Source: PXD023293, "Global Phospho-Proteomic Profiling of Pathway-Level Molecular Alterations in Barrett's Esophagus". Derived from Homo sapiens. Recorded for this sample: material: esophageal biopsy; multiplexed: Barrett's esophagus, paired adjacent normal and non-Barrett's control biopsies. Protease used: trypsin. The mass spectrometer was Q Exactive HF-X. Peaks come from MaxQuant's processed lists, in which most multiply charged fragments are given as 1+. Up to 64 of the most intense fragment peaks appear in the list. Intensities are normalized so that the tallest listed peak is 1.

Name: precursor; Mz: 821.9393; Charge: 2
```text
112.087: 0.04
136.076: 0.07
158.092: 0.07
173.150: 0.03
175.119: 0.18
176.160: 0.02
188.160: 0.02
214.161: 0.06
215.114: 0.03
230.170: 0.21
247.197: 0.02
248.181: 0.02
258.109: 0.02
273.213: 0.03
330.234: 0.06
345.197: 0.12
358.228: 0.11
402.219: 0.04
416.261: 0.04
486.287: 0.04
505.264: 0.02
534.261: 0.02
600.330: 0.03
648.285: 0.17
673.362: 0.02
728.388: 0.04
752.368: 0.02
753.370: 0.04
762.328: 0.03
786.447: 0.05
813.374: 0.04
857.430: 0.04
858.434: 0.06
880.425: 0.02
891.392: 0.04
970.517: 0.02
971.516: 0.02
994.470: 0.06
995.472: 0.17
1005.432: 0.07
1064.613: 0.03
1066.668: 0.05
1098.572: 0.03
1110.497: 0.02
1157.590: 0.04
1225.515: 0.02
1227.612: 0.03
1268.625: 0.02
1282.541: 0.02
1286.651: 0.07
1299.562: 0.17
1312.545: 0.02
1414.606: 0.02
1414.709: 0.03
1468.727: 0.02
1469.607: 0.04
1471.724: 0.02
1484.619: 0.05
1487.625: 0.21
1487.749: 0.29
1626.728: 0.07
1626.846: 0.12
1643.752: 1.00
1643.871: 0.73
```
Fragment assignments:
y1	175.119
y3	416.261
y5	673.362
y6	786.447
y9	1157.590
b1	358.228
b2	486.287
b3	600.330
b4	728.388
b5	857.430
b6	970.517
b7	1098.572
b8	1227.612
y1-NH3	158.092
y10-NH3	1268.625
a1	330.234
imm. R-NH3	112.087
intact tag	230.170
b6 M+1	971.516
Call: (+229.16)-QQNQELQEQLR
Conf.: 99%
Monoisotopic mass: 1641.8637 Da | Matched intensity: 21% | Backbone bonds with an ion: 9 of 10 | From protein: Nuclear mitotic apparatus protein 1 (NUMA1, Q14980) | Position in protein: 1626-1636 | Residues whose order the peaks leave open: Q9-L10